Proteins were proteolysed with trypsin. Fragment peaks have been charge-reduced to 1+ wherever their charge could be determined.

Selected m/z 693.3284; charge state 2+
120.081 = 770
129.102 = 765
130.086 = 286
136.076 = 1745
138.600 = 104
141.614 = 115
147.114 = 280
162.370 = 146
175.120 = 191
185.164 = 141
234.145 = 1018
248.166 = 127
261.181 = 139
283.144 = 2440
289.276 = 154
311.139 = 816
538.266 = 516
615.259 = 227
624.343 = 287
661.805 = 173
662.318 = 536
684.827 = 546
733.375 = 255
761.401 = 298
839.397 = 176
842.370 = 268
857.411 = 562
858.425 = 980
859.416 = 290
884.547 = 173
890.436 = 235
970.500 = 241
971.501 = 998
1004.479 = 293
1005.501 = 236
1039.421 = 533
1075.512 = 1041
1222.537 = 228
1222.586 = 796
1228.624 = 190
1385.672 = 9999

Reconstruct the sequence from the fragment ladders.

The neutral mass of the precursor (m/z 693.3284, 2+) is 1384.642 Da.

y-ion ladder, read starting at the C-terminus, from H2O plus a proton (19.018):
y1 147.114: +128.096 = K
y2 234.145: +87.031 = S
y? 624.343: +390.198 = an open gap
y? 761.401: +137.058 = H
y? 890.436: +129.035 = E
y? 1004.479: +114.043 = N
y? 1075.512: +71.033 = A
y? 1222.586: +147.074 = F
Delta (MH+ - last y): 163.06 = Y

b series from the N-terminal end, starting value H+ (1.007):
b2 311.139: +310.132 = tentatively F + Y, order unknown
b? 1039.421: +728.282 = an open gap
Subtracting water and the last b ion from MH+: 328.22 = an open gap

b 1039.421 plus y 624.343 differs from the neutral mass plus two protons by 277.11 = tentatively N + Y, order unknown
b 1039.421 plus y 234.145 differs from the neutral mass plus two protons by 113.09 = L/I

From these steps alone: YFANEH<gap 277.11>LSK. L is written for L/I.

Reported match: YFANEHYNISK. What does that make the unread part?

Gap 277.11 -> YN (277.106)
Peptide mass: 1384.641 Da (calculated).

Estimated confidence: near certain, 99%
Peak assignments: 147.114 [y1]; 234.145 [y2]; 624.343 [y5]; 761.401 [y6]; 890.436 [y7]; 1004.479 [y8]; 1075.512 [y9]; 538.266 [y9++]; 1222.586 [y10]; 311.139 [b2]; 1039.421 [b8]; 129.102 [y1-H2O]; 130.086 [y1-NH3]; 1222.537 [b10-NH3]; 283.144 [a2]; 684.827 [p-NH3++]; 120.081 [imm(F)]; 136.076 [imm(Y)]